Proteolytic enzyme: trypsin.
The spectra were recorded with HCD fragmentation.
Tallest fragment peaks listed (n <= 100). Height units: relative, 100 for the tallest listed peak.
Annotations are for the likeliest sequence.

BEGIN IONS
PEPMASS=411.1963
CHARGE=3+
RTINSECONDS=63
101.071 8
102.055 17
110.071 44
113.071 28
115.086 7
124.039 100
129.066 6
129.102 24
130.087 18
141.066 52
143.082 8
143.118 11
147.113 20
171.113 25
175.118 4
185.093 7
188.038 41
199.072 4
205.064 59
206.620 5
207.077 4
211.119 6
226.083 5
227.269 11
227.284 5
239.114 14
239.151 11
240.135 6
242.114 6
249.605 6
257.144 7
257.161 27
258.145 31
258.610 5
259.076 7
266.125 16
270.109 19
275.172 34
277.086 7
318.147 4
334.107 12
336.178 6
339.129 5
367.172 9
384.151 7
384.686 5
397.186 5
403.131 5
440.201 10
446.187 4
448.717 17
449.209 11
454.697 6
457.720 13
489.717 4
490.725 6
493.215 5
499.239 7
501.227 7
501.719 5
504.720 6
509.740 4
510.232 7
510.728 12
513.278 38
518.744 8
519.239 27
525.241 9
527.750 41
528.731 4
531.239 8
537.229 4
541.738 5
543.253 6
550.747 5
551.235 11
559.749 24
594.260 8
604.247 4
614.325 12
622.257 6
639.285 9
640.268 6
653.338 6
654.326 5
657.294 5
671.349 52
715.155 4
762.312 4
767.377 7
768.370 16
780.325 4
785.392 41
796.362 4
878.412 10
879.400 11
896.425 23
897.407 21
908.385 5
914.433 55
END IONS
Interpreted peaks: [(205.064, "internal GM[+15.9949]"), (914.433, "y8"), (671.349, "y6"), (110.071, "H immonium"), (785.392, "y7"), (527.750, "y10-CH4SO++"), (513.278, "y4"), (275.172, "y2"), (258.145, "y2-NH3"), (257.161, "y2-H2O"), (171.113, "b2"), (559.749, "y10++"), (129.102, "y1-H2O"), (896.425, "y8-H2O"), (897.407, "y8-NH3"), (147.113, "y1"), (130.087, "y1-NH3"), (102.055, "E immonium"), (448.717, "y8-H2O++"), (768.370, "y7-NH3"), (266.125, "internal HQ"), (239.114, "internal TH"), (457.720, "y8++"), (614.325, "y5"), (334.107, "internal GM[+15.9949]E"), (551.235, "y10-NH3++"), (449.209, "y8-NH3++"), (143.118, "a2"), (367.172, "internal THQ"), (531.239, "y9++"), (101.071, "Q immonium"), (257.144, "y4++"), (277.086, "internal M[+15.9949]E"), (767.377, "y7-H2O"), (499.239, "y9-CH4SO++"), (259.076, "internal M[+15.9949]E-H2O"), (653.338, "y6-H2O"), (336.178, "y6++"), (211.119, "internal TH-CO"), (654.326, "y6-NH3"), (397.186, "internal GTTH"), (384.686, "y7-NH3++"), (550.747, "y10-H2O++"), (206.620, "y3++"), (318.147, "b3")]
Candidates: {"IGM[+15.9949]ENGTTHQK": "99%"}
Modifications: oxidation on M3
Theoretical neutral mass: 1230.5663 Da
Precursor error: +0.6 ppm
Share of listed intensity explained: 59%
Neutral mass: 1230.567 Da
Order not shown by the fragments: none